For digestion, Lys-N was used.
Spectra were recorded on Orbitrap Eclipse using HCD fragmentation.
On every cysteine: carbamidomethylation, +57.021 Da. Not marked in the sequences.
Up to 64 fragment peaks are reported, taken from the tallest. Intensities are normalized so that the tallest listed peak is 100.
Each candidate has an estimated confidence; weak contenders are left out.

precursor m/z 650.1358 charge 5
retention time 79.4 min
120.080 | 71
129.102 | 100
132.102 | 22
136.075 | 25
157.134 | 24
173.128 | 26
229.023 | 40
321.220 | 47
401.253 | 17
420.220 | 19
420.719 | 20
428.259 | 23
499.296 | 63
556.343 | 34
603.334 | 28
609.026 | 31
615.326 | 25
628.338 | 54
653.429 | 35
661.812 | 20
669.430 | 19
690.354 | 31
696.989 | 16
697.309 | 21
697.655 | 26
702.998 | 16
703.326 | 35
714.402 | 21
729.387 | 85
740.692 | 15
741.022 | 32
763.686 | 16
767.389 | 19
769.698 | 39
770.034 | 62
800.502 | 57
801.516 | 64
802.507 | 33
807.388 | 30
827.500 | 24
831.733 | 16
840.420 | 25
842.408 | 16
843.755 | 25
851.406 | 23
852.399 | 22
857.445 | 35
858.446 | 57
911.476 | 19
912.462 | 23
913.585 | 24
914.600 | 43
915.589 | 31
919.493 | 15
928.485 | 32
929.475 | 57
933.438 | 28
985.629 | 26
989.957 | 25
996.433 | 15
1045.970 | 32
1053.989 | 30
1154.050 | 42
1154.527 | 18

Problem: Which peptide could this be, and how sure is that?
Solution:
  KKDALLSALSIQNYHLECNETKSWIRE	99%

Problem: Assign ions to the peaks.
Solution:
129.10 → b2^2+
136.08 → immonium Y
556.34 → b5
603.33 → y4
661.81 → y10^2+
669.43 → b6
690.35 → y5
703.00 → y16^3+
703.33 → y16^3+ M+1
740.69 → y17^3+
741.02 → y17^3+ M+1
769.70 → y18^3+
770.03 → y18^3+ M+1
807.39 → y19^3+
827.50 → b8
842.41 → y13-H2O^2+
851.41 → y13^2+
919.49 → y7
989.96 → y15^2+
1053.99 → y16^2+
1154.05 → y18^2+

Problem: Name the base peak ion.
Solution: That's b2^2+ at m/z 129.102, in other words the first 2 residues (KK), charge 2+.

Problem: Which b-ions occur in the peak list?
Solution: b2, b5, b6 and b8.

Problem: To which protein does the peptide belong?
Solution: Spectrin beta chain, non-erythrocytic 1 (SPTBN1, Q01082), residues 947 to 973.